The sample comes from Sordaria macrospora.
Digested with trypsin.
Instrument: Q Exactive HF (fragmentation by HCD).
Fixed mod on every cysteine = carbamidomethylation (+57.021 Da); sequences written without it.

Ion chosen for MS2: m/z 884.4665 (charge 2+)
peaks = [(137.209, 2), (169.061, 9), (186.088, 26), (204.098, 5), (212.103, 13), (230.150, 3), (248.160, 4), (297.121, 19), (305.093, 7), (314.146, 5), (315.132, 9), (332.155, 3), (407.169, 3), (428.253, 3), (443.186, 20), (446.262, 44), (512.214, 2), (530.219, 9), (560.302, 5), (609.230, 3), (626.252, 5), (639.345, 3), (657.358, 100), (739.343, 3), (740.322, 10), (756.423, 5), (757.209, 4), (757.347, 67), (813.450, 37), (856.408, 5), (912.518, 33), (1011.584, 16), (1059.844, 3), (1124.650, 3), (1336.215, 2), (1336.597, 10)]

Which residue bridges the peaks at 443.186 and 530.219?
The difference is 87.033, which corresponds to serine (S), residue mass 87.032.

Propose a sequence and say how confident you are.
(+42.01)-SGQQSNLVVGVPNPTTK 99%

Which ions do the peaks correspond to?
b2-H2O at 169.061, internal GQ at 186.088, internal PN at 212.103, y2-H2O at 230.150, y2 at 248.160, b3-H2O at 297.121, internal GQQ at 314.146, b3 at 315.132, y4-H2O at 428.253, b4 at 443.186, y4 at 446.262, b5-H2O at 512.214, b5 at 530.219, y5 at 560.302, b6-H2O at 626.252, y6-H2O at 639.345, y6 at 657.358, b7-H2O at 739.343, b7-NH3 at 740.322, y7 at 756.423, b7 at 757.347, y8 at 813.450, b8 at 856.408, y9 at 912.518, y10 at 1011.584, y11 at 1124.650

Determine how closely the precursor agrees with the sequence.
Against the calculated m/z of 884.4654, the error is +1.2 ppm.

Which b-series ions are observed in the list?
b3, b4, b5, b7 and b8.

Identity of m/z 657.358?
At m/z 657.358: y6, corresponding to the last 6 residues (PNPTTK), charge 1+.

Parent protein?
HAD-superfamily hydrolase (SMACR_05609, A0A8S8ZQK8), residues 2 to 18.